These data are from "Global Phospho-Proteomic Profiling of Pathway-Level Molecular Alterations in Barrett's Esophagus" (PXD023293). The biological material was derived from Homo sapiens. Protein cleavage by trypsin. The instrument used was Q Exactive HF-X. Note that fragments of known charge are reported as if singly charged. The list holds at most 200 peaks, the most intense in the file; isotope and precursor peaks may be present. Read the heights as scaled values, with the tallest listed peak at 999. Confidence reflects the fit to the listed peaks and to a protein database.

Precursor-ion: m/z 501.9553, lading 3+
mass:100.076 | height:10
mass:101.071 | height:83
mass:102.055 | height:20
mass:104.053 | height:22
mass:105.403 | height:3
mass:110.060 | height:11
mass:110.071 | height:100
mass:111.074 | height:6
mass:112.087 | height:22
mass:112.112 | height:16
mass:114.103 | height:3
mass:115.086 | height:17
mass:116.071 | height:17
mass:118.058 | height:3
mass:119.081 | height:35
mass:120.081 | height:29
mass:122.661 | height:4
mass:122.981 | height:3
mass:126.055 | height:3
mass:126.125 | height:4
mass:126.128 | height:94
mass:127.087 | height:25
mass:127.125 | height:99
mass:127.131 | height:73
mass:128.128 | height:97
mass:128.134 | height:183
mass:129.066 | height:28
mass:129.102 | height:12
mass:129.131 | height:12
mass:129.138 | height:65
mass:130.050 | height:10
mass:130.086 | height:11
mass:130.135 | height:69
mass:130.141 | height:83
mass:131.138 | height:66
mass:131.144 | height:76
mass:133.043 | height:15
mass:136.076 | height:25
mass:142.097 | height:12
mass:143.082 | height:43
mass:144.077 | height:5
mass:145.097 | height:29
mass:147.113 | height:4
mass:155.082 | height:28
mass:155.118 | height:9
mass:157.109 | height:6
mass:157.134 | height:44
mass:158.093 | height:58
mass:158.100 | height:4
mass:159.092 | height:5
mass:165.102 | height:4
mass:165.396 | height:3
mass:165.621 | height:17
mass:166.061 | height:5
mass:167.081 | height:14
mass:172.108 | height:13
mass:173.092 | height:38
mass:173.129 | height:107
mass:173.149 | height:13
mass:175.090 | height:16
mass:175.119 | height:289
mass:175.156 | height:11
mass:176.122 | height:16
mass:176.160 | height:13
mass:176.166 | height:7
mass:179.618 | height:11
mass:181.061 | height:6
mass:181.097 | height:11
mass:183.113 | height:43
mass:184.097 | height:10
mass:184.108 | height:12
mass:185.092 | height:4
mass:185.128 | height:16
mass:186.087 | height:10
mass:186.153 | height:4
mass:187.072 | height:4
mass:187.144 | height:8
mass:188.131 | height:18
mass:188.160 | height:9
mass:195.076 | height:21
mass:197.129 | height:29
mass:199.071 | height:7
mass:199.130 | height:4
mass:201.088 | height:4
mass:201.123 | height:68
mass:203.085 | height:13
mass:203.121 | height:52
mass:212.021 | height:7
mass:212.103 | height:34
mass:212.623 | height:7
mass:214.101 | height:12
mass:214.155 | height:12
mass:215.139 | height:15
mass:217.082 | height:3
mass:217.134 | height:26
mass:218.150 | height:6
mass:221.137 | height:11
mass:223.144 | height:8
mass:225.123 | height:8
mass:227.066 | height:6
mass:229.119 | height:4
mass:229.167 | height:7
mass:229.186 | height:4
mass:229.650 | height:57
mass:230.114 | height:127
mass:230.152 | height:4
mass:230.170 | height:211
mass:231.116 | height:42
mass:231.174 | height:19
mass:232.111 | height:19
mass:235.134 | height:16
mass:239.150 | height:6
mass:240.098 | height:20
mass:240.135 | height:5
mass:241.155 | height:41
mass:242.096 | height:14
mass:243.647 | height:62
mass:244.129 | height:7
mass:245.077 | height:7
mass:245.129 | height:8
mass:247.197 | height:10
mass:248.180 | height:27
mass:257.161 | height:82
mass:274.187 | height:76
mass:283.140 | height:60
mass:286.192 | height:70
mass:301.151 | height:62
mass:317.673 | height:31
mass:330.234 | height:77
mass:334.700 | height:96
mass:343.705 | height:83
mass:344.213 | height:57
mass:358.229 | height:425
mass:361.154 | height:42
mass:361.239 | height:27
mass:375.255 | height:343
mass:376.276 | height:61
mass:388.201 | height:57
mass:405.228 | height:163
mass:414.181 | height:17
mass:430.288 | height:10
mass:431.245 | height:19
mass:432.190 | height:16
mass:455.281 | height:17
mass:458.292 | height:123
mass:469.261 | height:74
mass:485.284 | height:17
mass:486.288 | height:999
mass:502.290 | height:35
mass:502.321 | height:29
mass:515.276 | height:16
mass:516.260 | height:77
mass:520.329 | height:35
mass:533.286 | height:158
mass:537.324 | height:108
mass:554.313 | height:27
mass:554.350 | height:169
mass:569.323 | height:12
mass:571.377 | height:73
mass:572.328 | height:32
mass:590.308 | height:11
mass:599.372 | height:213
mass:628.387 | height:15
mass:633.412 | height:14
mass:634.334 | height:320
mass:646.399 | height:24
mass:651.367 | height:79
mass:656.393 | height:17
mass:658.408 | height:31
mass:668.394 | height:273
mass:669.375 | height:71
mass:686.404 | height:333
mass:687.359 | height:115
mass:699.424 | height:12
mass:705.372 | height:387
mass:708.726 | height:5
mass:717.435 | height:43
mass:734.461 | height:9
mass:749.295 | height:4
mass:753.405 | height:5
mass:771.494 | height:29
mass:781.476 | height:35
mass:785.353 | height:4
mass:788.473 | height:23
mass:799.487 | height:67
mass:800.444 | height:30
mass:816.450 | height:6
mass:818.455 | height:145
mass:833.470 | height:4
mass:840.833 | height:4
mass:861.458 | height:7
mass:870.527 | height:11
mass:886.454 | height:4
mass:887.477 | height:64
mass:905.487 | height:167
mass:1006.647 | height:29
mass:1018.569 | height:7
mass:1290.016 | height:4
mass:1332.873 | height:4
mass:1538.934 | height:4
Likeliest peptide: [TMT6plex]-QQISLATQMVR, confident, 99%
Molecular formula: C61[13C]4H115N18[15N]O19S
Theoretical neutral mass: 1502.8442 Da
Precursor error: -0.1 ppm
Share of listed intensity explained: 72%
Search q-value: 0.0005
Protein's organism: Homo sapiens
Measured neutral mass: 1502.844 Da
Ion assignments:
  175.12 y1
  274.19 y2
  405.23 y3
  533.29 y4
  634.33 y5
  317.67 y5++
  705.37 y6
  818.46 y7
  905.49 y8
  1018.57 y9
  358.23 b1
  486.29 b2
  599.37 b3
  686.40 b4
  799.49 b5
  870.53 b6
  157.11 y1-H2O
  158.09 y1-NH3
  257.16 y2-NH3
  388.20 y3-NH3
  515.28 y4-H2O
  516.26 y4-NH3
  687.36 y6-H2O
  800.44 y7-H2O
  887.48 y8-H2O
  469.26 b2-NH3
  668.39 b4-H2O
  669.38 b4-NH3
  781.48 b5-H2O
  330.23 a1
  458.29 a2
  571.38 a3
  658.41 a4
  771.49 a5
  145.10 int AT-CO
  155.08 int AT-H2O
  157.13 int LA-CO
  173.09 int AT
  173.13 int IS-CO
  183.11 int IS-H2O
  185.13 int LA
  201.12 int IS
  203.12 int MV-CO
  212.10 int TQ-H2O
  230.11 int TQ
  231.12 int MV
  283.14 int ATQ-H2O
  301.15 int ATQ
  361.15 int TQM
  432.19 int ATQM
  101.07 imm Q
  104.05 imm M
  112.09 imm R-NH3
  230.17 intact tag
  126.13 reporter
  126.13 reporter
  127.13 reporter
  127.13 reporter
  128.13 reporter
  128.13 reporter
  129.13 reporter
  129.14 reporter
  130.14 reporter
  130.14 reporter
  131.14 reporter
  131.14 reporter
  176.12 y1 isotope
  231.17 intact tag isotope